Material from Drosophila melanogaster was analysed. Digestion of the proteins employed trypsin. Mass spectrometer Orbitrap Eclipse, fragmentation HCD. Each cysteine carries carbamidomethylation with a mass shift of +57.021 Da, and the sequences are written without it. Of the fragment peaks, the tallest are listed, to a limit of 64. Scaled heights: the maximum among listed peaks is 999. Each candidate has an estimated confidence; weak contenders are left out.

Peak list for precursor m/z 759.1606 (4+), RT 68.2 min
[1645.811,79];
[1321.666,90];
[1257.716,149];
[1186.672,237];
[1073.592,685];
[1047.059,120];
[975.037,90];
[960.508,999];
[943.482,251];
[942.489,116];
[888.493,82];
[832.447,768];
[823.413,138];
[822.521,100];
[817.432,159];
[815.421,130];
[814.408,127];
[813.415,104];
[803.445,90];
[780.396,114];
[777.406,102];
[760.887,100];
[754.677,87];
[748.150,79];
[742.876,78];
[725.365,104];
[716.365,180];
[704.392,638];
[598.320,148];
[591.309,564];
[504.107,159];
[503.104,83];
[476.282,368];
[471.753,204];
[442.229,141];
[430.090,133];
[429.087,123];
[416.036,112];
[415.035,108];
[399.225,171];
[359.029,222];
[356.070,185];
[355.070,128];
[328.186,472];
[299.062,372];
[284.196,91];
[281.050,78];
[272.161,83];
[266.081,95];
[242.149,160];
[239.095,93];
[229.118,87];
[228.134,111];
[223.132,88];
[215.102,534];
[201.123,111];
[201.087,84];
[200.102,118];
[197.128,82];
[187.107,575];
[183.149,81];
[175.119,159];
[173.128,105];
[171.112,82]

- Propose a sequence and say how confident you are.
  DVIAQAQSGTGKTATFSIAILQQIDTSIR, probability 0.99

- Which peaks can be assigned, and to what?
  * 173.13 = internal SI-28
* 175.12 = y1
* 187.11 = a2
* 200.10 = internal AQ
* 201.12 = internal SI
* 215.10 = b2
* 229.12 = internal ID
* 242.15 = internal LQ
* 272.16 = internal SIA
* 284.20 = internal VIA
* 328.19 = b3
* 399.23 = b4
* 471.75 = y8-18(2+)
* 476.28 = y4
* 591.31 = y5
* 598.32 = b6
* 704.39 = y6
* 780.40 = b16-17(2+)
* 813.42 = b8
* 815.42 = y7-17
* 823.41 = b17-18(2+)
* 832.45 = y7
* 942.49 = y8-18
* 943.48 = y8-17
* 960.51 = y8
* 1073.59 = y9
* 1186.67 = y10
* 1257.72 = y11
* 1645.81 = b17-18

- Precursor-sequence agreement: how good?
  The error is -0.3 ppm relative to the theoretical m/z of 759.1608.

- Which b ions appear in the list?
  b2, b3, b4, b6 and b8.

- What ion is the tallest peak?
  Ion: y8. m/z: 960.508. Corresponds to the last 8 residues (QQIDTSIR), charge 1+.

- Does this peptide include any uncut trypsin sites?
  Missed cleavages: 1; C-terminal to K12.